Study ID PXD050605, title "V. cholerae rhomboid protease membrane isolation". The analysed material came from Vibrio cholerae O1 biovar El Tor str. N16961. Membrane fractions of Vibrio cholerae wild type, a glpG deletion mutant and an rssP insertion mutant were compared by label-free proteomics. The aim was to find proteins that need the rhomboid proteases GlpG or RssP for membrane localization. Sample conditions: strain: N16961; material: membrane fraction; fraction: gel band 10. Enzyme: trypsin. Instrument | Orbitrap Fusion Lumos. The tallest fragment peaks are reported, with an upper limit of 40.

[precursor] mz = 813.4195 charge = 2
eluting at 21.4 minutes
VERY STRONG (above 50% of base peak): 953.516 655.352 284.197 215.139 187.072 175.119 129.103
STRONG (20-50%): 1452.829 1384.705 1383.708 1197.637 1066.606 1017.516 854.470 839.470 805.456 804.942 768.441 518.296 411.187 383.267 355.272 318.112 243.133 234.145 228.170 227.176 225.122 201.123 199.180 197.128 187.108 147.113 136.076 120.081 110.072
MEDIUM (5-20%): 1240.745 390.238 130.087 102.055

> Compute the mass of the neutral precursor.
Applying (m/z − 1.00728) × 2 yields 1624.824 Da.

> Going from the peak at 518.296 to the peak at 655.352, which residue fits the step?
Observed 137.056, residue mass 137.059, matched to histidine (H).

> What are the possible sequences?
EIGEMLNALHQGVSK (99%)

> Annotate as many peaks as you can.
a1 = 102.06, immonium H = 110.07, y1-H2O = 129.10, y1-NH3 = 130.09, y1 = 147.11, int(GE) = 187.07, int(VS) = 187.11, a2 = 215.14, b2-H2O = 225.12, y2 = 234.15, b2 = 243.13, int(GEM) = 318.11, y4 = 390.24, b4-H2O = 411.19, y5 = 518.30, y6 = 655.35, y7 = 768.44, y8 = 839.47, y9 = 953.52, y10 = 1066.61, y11 = 1197.64, y13 = 1383.71, y13 13C = 1384.71

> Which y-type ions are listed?
y1, y2, y4, y5, y6, y7, y8, y9, y10, y11 and y13.